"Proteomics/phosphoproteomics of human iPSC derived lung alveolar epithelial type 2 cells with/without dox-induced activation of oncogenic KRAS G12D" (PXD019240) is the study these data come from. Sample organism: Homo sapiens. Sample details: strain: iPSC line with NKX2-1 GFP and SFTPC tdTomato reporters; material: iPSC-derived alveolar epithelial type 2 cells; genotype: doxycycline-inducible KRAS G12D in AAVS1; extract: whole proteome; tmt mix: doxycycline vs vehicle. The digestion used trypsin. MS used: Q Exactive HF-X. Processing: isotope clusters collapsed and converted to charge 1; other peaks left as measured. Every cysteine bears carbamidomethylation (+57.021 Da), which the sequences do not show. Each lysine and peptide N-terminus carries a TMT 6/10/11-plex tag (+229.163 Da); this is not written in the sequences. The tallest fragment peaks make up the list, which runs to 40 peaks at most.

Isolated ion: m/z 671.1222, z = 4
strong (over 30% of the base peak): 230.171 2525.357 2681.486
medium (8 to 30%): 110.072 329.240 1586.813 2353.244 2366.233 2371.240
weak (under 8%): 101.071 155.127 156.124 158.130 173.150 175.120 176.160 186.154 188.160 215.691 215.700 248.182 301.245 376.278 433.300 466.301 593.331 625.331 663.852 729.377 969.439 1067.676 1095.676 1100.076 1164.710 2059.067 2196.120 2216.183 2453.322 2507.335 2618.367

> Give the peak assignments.
376.278 (y1) | 433.300 (y2) | 593.331 (y3) | 969.439 (y6) | 663.852 (y7++) | 1586.813 (y9) | 2216.183 (y13) | 2353.244 (y14) | 329.240 (b1) | 466.301 (b2) | 1095.676 (b6) | 1100.076 (y13-NH3++) | 301.245 (a1) | 1067.676 (a6) | 2681.486 (precursor) | 101.071 (imm(Q)) | 110.072 (imm(H)) | 230.171 (tag ion)

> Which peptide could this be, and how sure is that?
VHSGQKPYKCSECGK
Match probability: 0.99

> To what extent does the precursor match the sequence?
m/z (calc) = 671.1223; error = -0.1 ppm.

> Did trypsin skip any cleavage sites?
Missed cleavages: 1; C-terminal to K9.